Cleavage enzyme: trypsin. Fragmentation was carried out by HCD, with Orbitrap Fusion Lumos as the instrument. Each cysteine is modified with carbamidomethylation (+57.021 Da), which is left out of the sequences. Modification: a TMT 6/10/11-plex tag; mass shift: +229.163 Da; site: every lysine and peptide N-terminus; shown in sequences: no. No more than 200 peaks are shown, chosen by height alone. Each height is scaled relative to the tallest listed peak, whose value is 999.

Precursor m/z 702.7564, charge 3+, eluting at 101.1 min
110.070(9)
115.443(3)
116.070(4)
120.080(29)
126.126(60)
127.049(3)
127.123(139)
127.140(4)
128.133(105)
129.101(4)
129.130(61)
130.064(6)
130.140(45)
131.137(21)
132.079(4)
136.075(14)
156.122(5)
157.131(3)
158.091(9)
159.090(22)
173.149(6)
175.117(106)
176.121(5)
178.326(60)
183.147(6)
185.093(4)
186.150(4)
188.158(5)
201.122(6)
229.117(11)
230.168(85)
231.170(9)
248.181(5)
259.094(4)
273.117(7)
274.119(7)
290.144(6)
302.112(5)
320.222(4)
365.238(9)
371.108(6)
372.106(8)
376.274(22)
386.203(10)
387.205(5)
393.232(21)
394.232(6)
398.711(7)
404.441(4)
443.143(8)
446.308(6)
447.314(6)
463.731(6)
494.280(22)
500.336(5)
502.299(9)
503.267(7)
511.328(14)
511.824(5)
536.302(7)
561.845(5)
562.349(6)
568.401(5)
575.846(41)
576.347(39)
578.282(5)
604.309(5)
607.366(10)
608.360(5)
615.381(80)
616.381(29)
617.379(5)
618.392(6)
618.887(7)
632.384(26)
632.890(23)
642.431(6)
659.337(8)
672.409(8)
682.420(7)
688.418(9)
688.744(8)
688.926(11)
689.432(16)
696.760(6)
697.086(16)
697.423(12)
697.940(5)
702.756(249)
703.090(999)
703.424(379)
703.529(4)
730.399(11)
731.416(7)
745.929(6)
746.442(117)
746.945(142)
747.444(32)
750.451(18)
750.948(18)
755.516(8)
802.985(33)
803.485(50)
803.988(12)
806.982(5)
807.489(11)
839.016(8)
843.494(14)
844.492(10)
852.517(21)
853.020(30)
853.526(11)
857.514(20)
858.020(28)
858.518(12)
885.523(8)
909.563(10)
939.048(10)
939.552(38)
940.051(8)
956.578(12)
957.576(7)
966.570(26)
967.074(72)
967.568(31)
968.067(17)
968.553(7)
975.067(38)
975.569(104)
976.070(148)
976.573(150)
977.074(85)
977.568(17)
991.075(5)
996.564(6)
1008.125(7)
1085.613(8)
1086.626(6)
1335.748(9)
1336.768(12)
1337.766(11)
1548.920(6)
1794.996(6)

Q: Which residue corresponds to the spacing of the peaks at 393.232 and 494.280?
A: Gap 101.048: threonine (T), residue mass 101.048.

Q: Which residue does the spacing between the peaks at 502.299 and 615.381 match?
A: The gap amounts to 113.082; the matching residue is leucine or isoleucine (L/I) at residue mass 113.084.

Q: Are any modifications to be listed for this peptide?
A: No modifications to list.

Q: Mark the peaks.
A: 126.126 is reporter; 127.123 is reporter; 127.140 is reporter; 128.133 is reporter; 129.130 is reporter; 130.140 is reporter; 131.137 is reporter; 136.075 is imm. Y; 158.091 is y1-NH3; 175.117 is y1; 176.121 is y1 13C; 230.168 is tag ion; 231.170 is tag ion 13C; 273.117 is y2-NH3; 290.144 is y2; 365.238 is a1; 386.203 is y3-NH3; 387.205 is y3-NH3 13C; 393.232 is b1; 394.232 is b1 13C; 494.280 is b2; 502.299 is y4; 511.328 is b5 2+; 575.846 is b6 2+; 576.347 is b6 2+ 13C; 607.366 is b3; 615.381 is y5; 616.381 is y5 13C; 632.384 is b7 2+; 632.890 is b7 2+ 13C; 688.926 is b8 2+; 689.432 is b8 2+ 13C; 696.760 is precursor-H2O 3+; 697.086 is precursor-NH3 3+; 697.423 is precursor-NH3 3+ 13C; 702.756 is precursor 3+; 730.399 is y6; 746.442 is b9 2+; 746.945 is b9 2+ 13C; 747.444 is b9 2+ 13C2; 750.451 is y11 2+; 750.948 is y11 2+ 13C; 802.985 is b10 2+; 803.485 is b10 2+ 13C; 803.988 is b10 2+ 13C2; 806.982 is y12 2+; 843.494 is y7; 844.492 is y7 13C; 852.517 is b11 2+; 853.020 is b11 2+ 13C; 853.526 is b11 2+ 13C2; 857.514 is y13 2+; 858.020 is y13 2+ 13C; 858.518 is y13 2+ 13C2; 939.552 is y8-NH3; 956.578 is y8; 957.576 is y8 13C; 966.570 is b13 2+; 1085.613 is y9

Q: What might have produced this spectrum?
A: {"YTIGKEIIDLVLDR": "secure, 99%"}